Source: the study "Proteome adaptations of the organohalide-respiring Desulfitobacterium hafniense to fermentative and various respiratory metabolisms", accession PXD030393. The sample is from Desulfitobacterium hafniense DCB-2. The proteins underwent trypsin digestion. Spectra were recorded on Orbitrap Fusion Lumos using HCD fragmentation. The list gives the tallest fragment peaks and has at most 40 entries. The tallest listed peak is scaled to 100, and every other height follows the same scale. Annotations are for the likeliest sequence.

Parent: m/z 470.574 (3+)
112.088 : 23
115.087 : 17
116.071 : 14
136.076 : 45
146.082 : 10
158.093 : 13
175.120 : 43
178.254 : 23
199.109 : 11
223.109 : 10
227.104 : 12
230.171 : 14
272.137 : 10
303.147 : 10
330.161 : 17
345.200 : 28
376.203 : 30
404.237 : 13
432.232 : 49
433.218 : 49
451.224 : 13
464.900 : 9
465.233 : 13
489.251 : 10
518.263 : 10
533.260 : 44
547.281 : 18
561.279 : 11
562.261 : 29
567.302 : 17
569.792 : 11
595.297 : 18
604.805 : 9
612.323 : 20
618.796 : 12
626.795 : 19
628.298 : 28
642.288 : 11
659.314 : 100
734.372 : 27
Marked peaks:
- y1, 175.120
- y4, 433.218
- y5, 562.261
- y6, 659.314
- y6 2+, 330.161
- y9 2+, 533.260
- b1, 345.200
- b2, 432.232
- b3, 595.297
- b4 2+, 376.203
- b6 2+, 489.251
- b8 2+, 561.279
- y1-NH3, 158.093
- y2-NH3, 272.137
- y6-NH3, 642.288
- b4-NH3, 734.372
- a2, 404.237
- a3, 567.302
- parent-NH3 3+, 464.900
- internal PE-CO, 199.109
- internal PE, 227.104
- imm. R-NH3, 112.088
- imm. Y, 136.076
- cleaved tag, 230.171
- parent-NH3 3+ iso1, 465.233
Interpretation: (tmt)-DSYRPEGSNR
Probability correct: 99%
Could also be: nothing close
Formula: C55[13C]4H93N18[15N]O21; Backbone bonds with an ion: 8 of 9; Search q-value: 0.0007; Protein match: ABC transporter permease (Dhaf_0490, B8FU08); Location: 164-173; Order not shown by the fragments: G7-S8